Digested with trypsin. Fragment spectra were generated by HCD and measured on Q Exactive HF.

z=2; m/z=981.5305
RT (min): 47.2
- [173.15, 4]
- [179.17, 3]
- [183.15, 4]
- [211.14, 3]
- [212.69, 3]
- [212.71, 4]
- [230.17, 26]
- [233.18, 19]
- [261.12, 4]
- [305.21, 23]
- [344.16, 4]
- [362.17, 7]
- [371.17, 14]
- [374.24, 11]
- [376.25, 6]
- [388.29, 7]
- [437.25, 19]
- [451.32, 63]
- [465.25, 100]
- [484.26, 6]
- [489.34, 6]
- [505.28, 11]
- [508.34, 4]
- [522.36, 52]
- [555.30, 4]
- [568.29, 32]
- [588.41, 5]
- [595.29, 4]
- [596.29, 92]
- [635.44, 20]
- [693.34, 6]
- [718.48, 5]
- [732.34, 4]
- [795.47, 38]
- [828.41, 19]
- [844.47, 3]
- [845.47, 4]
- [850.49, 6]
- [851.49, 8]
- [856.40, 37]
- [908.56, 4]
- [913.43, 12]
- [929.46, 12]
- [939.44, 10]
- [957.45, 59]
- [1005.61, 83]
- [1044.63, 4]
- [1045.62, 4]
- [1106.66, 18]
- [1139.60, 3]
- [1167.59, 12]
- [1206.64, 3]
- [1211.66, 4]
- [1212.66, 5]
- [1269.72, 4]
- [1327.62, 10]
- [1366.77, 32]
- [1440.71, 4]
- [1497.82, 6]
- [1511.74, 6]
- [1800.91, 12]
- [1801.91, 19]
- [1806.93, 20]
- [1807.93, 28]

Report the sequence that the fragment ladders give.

The precursor at m/z 981.5305, charge 2+, has a neutral mass of 1961.046 Da.

y ions read from the C-terminal end; the starting point is water plus a proton (19.018):
y1 451.32: +432.30 = K(+304.21)
y2 522.36: +71.04 = A
y3 635.44: +113.08 = L/I
y4 795.47: +160.03 = C(+57.02)
y5 908.56: +113.09 = L/I
y6 1005.61: +97.05 = P
y7 1106.66: +101.05 = T
y8 1269.72: +163.06 = Y
y9 1366.77: +97.05 = P
y10 1497.82: +131.05 = M
MH+ minus the last y ion: 464.23 = C(+57.02) with the terminal +304.21

b series | from N-terminus | start H+ (1.007):
b1 465.25: +464.24 = C(+57.02) with the terminal +304.21
b2 596.29: +131.04 = M
b3 693.34: +97.05 = P
b4 856.40: +163.06 = Y
b5 957.45: +101.05 = T
b7 1167.59: +210.14 = a gap that could be L/I + P
b8 1327.62: +160.03 = C(+57.02)
b9 1440.71: +113.09 = L/I
b10 1511.74: +71.03 = A
MH+ less water exceeds the last b ion by 432.30, corresponding to K(+304.21)

Matched to [TMTpro]-C[Carbamidomethyl]MPYTPIC[Carbamidomethyl]IAK[TMTpro], 1961.043 Da calc. The masses do not tell L from I, so that choice is not read from the ladders.

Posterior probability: 0.99
Peak annotations: b1 at 465.25, b2 at 596.29, y6 at 1005.61, y1 at 451.32, b5 at 957.45, y2 at 522.36, y4 at 795.47, b4 at 856.40, a2 at 568.29, y9 at 1366.77, tag ion at 305.21, y3 at 635.44, a1 at 437.25, a4 at 828.41, y7 at 1106.66, int(PIC[Carbamidomethyl]) at 371.17, a5 at 929.46, b7 at 1167.59, b8 at 1327.62, b5-H2O at 939.44, int(PYT) at 362.17, y10 at 1497.82, b10 at 1511.74, int(PIC[Carbamidomethyl]I) at 484.26, b3 at 693.34, y5 at 908.56, b9 at 1440.71, int(PIC[Carbamidomethyl]IA) at 555.30, y8 at 1269.72, int(PY) at 261.12, int(PYTPIC[Carbamidomethyl]) at 732.34, int(PI-CO) at 183.15, int(PYT-H2O) at 344.16, a7 at 1139.60, int(PI) at 211.14